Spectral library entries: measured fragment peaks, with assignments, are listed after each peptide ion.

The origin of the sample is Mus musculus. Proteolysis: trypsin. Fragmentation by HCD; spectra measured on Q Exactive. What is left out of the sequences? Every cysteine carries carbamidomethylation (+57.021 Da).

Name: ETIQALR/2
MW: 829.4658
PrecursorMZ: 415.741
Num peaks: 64
62.357 36
70.066 68
72.082 110
74.061 49 immonium T
84.045 67 immonium E-H2O
84.081 61
86.097 872 immonium L/I
87.056 30
89.060 46
89.098 40
91.058 36
101.071 66 immonium Q
102.055 87 a1
103.039 85
110.072 63
120.081 235
129.052 76
129.103 49
133.086 38
135.123 57
136.076 999
136.107 33
140.071 36
147.113 37
153.133 58
159.077 36
173.129 50
175.119 303 y1
185.092 73
187.145 44
201.124 31
203.103 45 a2
209.140 43
213.087 94 b2-H2O
215.140 40
221.104 31
231.098 32 b2
233.165 176
242.150 32
249.098 82
254.181 46
267.109 40
280.166 34
288.203 91 y2
299.139 312
301.189 45
304.161 30
308.162 45
309.204 37
344.975 57
359.240 224 y3
362.184 35
379.870 109
393.649 33
450.301 58
470.272 110 y4-NH3
487.300 218 y4
488.320 64
504.277 495
571.319 229
587.390 44
589.332 39
600.379 103 y5
667.339 138
ID confidence: fairly high, 95%

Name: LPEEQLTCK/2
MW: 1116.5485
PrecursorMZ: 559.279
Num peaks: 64
84.081 133 immonium K-NH3
86.097 816 immonium L/I
88.040 134
96.991 46
102.055 45 immonium E
112.112 66
120.081 52
129.066 48
129.102 188 y1-H2O
130.087 60 y1-NH3
133.061 299
136.075 45
147.112 131 y1
173.092 71
175.118 324
183.149 67 a2
199.107 136
200.103 51
201.123 61
211.143 106 b2
226.154 51
227.066 61
227.103 195
233.128 123
244.092 360
254.150 51
283.265 46
296.087 63
307.143 179 y2
311.172 60
313.114 340
331.123 126
363.167 66
408.191 124 y3
419.682 49
428.688 180
432.641 137
450.702 51
450.830 58
462.656 151
463.212 68
494.233 55
494.803 59
502.739 999 y8 2+
521.273 48 y4
526.751 72
527.732 61
536.749 131
549.715 61
550.230 71
576.293 73
621.356 48
638.361 460
639.363 700
647.324 138
658.349 207
760.353 45
778.377 235 y6
786.430 63
864.381 258
865.371 60
873.464 316
907.421 247 y7
1004.462 128 y8
ID confidence: high, 99%

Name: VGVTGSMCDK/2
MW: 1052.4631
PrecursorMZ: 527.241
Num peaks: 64
84.045 86
84.081 325 immonium K-NH3
86.097 486
87.044 69
87.056 75
89.060 266
96.994 211
102.055 116
104.053 120 immonium M
111.814 74
111.824 106
111.832 111
111.839 69
120.080 84
128.070 74
129.102 469 a2
130.086 325 y1-NH3
133.086 107
136.076 70
147.113 336 y1
157.096 533 b2
173.128 348
175.119 91
183.076 116
185.092 297
199.107 763
201.123 219
209.057 77
227.102 397
234.145 289
242.113 206
258.144 134 internal GVT
261.091 87
270.108 120
276.065 75
390.862 76
395.153 82
405.144 106 y3-NH3
413.700 999
422.169 258 y3
432.844 81
462.174 80
469.212 80
478.757 228
490.770 82
491.243 91
496.242 284
511.691 92
543.243 328
544.780 364
562.777 227
595.307 127
642.307 93
697.261 552 y6
698.274 80
729.341 88
730.355 104
783.376 224
798.311 758 y7
826.398 838
859.379 79
954.387 290 y9
955.408 116
1050.287 93
ID confidence: high, 99%

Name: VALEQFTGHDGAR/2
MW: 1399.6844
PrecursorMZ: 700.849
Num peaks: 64
101.071 195 immonium Q
110.072 73 immonium H
120.081 87 immonium F
129.103 186
130.086 89
143.117 316 a2
147.113 87
149.045 70
157.133 73 internal AL-CO
167.055 309
171.112 918 b2
175.118 456 y1
185.129 197 internal AL
204.135 174
215.140 78 internal LE-CO
221.084 168
225.043 302
227.040 90
239.095 657
239.176 187
241.094 267
242.150 81
243.134 361 internal LE
258.108 179 internal EQ
284.197 346 b3
295.104 239
297.102 197
299.061 322
300.060 68
301.061 200
303.177 839 y3
314.172 166 internal ALE
371.119 158
371.194 171 internal LEQ
413.241 235 b4
418.206 224 y4
485.729 227 y9-H2O 2+
486.220 351 y9-NH3 2+
494.736 153 y9 2+
541.295 154 b5
541.736 185
550.251 267 y10-H2O 2+
555.260 242 y5
559.257 208 y10 2+
598.797 257
607.287 150 y11-NH3 2+
612.282 645 y6
615.799 316 y11 2+
651.320 193 y12 2+
651.820 297 y12 2+ isotope
691.376 572
691.872 834
713.329 938 y7
758.416 86
860.398 999 y8
944.490 67
971.426 243 y9-NH3
988.458 815 y9
1099.494 173 y10-H2O
1100.478 88 y10-NH3
1117.500 586 y10
1196.587 86
1230.575 154 y11
1231.576 178 y11 isotope
ID confidence: high, 99%

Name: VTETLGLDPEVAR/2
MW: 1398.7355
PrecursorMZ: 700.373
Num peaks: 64
102.055 58 immonium E
128.107 62
129.102 196
133.086 148
136.076 68
147.113 62
149.044 120
167.055 369
169.133 137
173.128 129 a2
175.118 234 y1
180.101 444
183.113 152 b2-H2O
185.165 58
187.143 56
197.129 68
201.122 124 b2
212.102 54
213.086 58
215.139 64
217.136 121
221.084 301
225.042 627
226.042 145
227.040 230
227.102 54
239.094 999
239.117 61
241.091 402
245.132 66
261.126 185
295.103 400
297.099 261
299.061 369
301.058 264
313.115 66
355.067 69
357.068 56
369.120 227
371.120 293
413.202 124 b4-H2O
434.663 51
493.243 127
537.318 96
571.318 797 y5
622.286 58
668.314 57
668.795 54
686.342 128 y6
690.799 181
698.376 130
732.342 70
780.432 198
781.432 287
799.434 123 y7
856.451 614 y8
908.487 64
909.483 170
910.513 59
969.519 149 y9
1068.463 65
1070.578 59 y10
1130.513 72
1139.503 272
ID confidence: high, 99%

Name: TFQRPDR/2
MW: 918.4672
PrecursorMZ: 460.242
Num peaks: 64
66.988 72
70.066 322 immonium P
72.081 131
74.061 300 a1
77.135 28
84.045 149 immonium Q-NH3
84.081 109
86.092 27
86.097 512
89.060 28
101.071 159 immonium Q
110.071 31
112.087 143 immonium R-NH3
115.059 175
115.121 105
116.071 31
119.081 157
120.081 232 immonium F
123.117 56
129.102 119
130.086 36
136.076 253
147.112 78
158.092 35 y1-NH3
173.128 160
175.119 999 y1
175.134 29
201.123 31
214.086 27
216.122 214
221.128 641 a2
230.114 35
249.123 93 b2
249.159 69
250.162 75
268.139 29
278.154 35
296.087 32
312.177 278
313.112 185
327.670 32 y5-NH3 2+
336.180 68 y5 2+
387.198 194 y3
392.691 26
401.204 91 y6-NH3 2+
407.146 49
409.716 79 y6 2+
429.155 27
438.227 397
441.829 114
443.217 56
444.833 32
451.231 92 prec-H2O 2+
451.730 154 prec-NH3 2+
452.225 26
474.714 85
526.272 89 y4-NH3
533.288 46
611.329 66
637.301 30
654.330 256 y5-NH3
745.361 291 b6
763.369 91
801.391 31 y6-NH3
ID confidence: fairly high, 85%